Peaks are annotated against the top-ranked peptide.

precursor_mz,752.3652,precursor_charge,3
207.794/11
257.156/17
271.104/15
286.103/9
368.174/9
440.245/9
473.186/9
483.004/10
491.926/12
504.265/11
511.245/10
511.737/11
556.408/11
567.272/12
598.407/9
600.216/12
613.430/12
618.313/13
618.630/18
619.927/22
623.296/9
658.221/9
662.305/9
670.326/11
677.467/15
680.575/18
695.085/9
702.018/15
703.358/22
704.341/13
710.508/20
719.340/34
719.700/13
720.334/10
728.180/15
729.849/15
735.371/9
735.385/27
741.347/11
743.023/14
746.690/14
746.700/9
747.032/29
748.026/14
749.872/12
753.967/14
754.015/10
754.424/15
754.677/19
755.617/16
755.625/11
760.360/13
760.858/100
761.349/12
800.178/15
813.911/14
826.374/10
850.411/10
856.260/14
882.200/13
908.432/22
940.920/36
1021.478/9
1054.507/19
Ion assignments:
y10²⁺	511.25
y6	735.39
precursor-NH3³⁺	746.69
b14²⁺	760.86
b15²⁺	826.37
y7	850.41
y10	1021.48
Leading candidate: MQSQRRVYGQGGGDMTQTRV
Confidence: 0.90
Could also be: none found
Modifications: none | Monoisotopic mass: 2254.0695 Da | Precursor mass error: +1.9 ppm | Share of listed intensity explained: 18% | Cleavages seen: 4 of 19 | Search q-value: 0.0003

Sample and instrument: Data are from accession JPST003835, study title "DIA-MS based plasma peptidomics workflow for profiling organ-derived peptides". The sample analysed here came from Mus musculus. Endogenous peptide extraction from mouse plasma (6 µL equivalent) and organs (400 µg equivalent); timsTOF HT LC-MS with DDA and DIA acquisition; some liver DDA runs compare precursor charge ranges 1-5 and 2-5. Sample details: material: muscle; extract: endogenous peptide extract. No protease was used to prepare these peptides. The instrument was timsTOF HT.